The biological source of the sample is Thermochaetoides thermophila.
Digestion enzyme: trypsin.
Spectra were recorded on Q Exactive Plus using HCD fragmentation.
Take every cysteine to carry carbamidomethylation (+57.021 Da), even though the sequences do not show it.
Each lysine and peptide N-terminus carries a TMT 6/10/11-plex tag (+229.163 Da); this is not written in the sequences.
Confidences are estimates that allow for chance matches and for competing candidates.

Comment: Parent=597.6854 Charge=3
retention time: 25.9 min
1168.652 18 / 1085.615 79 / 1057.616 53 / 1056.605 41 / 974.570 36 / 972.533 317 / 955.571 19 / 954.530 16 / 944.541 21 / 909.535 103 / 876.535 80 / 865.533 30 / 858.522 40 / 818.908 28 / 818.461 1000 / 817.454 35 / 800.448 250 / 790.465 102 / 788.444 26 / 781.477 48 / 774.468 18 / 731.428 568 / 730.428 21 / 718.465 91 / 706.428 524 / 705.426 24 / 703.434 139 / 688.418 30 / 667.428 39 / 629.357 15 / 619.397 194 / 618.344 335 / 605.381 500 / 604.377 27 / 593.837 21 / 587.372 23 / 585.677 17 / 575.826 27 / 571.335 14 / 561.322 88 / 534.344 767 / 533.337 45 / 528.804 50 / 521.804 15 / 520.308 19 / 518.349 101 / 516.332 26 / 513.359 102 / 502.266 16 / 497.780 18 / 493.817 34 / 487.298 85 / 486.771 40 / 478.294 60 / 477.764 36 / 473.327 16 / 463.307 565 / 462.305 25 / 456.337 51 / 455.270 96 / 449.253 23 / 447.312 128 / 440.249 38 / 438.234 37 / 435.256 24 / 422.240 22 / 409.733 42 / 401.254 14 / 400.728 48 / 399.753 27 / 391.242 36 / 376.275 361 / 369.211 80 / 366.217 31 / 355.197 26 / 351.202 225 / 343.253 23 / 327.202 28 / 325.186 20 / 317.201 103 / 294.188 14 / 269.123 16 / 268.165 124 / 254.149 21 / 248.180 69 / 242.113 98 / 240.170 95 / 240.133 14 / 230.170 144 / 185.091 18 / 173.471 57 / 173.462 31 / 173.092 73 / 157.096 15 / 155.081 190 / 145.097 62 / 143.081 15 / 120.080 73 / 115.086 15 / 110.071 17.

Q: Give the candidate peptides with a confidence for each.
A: SPFGLSPGLTAASK (prob. 99%)

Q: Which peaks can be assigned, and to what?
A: y1 (376.275) | y2 (463.307) | y3 (534.344) | y4 (605.381) | y5 (706.428) | y7 (876.535) | y8^2+ (487.298) | b1 (317.201) | b3 (561.322) | b4 (618.344) | b5 (731.428) | b6 (818.461) | b8 (972.533) | b9 (1085.615) | y3-18 (516.332) | y4-18 (587.372) | y4-18^2+ (294.188) | y5-18 (688.418) | y6-18^2+ (401.254) | y7-18 (858.522) | y8-18 (955.571) | y8-18^2+ (478.294) | y9-18^2+ (521.804) | b6-18 (800.448) | b8-18 (954.530) | b10-18 (1168.652) | a5 (703.434) | a6 (790.465) | a8 (944.541) | a9 (1057.616) | internal AA-28 (115.086) | internal AA (143.081) | internal TA-28 (145.097) | internal PG (155.081) | internal SP-28 (157.096) | internal TA (173.092) | internal SP (185.091) | internal SPG (242.113) | internal PGL (268.165) | internal GLSP (355.197) | internal PGLT (369.211) | internal PGLTA (440.249) | internal PFGLS (502.266) | F immonium (120.080) | cleaved tag (230.170)

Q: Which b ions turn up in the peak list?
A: b1, b3, b4, b5, b6, b8 and b9.

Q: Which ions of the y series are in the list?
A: y1, y2, y3, y4, y5, y7 and y8.